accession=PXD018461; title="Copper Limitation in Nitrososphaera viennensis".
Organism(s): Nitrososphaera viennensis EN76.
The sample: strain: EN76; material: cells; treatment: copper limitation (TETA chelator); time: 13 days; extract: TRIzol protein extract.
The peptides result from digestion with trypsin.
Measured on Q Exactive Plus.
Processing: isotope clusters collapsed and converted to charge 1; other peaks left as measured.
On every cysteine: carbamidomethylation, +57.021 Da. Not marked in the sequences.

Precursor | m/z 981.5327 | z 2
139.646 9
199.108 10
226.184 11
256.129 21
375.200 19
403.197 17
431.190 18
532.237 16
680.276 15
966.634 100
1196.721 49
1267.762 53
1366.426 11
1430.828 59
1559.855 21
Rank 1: TPGFEYATEPIILELLR
Estimated probability: 90%
Calculated monoisotopic mass: 1961.0510 Da
Intensity explained: 89%
Bonds covered: 7 of 16
From protein: Uncharacterized protein (NVIE_009300, A0A060HIK8)
Species: Nitrososphaera viennensis
Observed mass: 1961.051 Da
Residues the ladder does not order: T1-P2, T8-E9, P10-R17
Labelled peaks:
b2 199.108
b3 256.129
a4 375.200
b4 403.197
internal PGFE 431.190
b5 532.237
y8 966.634
y10 1196.721
y11 1267.762
y12 1430.828
y13 1559.855